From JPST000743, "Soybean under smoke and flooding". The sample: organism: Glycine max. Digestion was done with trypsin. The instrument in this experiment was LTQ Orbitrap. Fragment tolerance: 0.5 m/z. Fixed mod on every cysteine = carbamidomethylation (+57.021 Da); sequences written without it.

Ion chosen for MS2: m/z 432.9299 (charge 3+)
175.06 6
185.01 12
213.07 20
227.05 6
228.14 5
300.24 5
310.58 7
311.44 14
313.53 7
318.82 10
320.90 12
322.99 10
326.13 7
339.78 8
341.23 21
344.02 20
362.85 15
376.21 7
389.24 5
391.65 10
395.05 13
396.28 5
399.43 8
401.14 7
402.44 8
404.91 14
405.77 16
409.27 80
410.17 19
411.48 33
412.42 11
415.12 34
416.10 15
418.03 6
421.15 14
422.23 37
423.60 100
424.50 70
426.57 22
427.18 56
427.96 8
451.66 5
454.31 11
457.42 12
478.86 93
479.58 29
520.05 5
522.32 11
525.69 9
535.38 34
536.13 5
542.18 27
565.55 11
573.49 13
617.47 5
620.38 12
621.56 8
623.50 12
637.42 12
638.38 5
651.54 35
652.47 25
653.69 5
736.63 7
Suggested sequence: GGLILNRPTISR - uncertain, 50% / GGLILNRPTLSR - uncertain, 50%
Leucine and isoleucine cannot be told apart here.
Neutral mass: 1295.768 Da
Fragment ions (first sequence): {"y1": 175.06, "b4": 341.23, "b7 2+": 362.85, "b8 2+": 411.48, "y7 2+": 422.23, "p-H2O 3+": 427.18, "b5": 454.31, "y8 2+": 478.86, "y9 2+": 535.38, "y5": 573.49, "y11 2+": 620.38}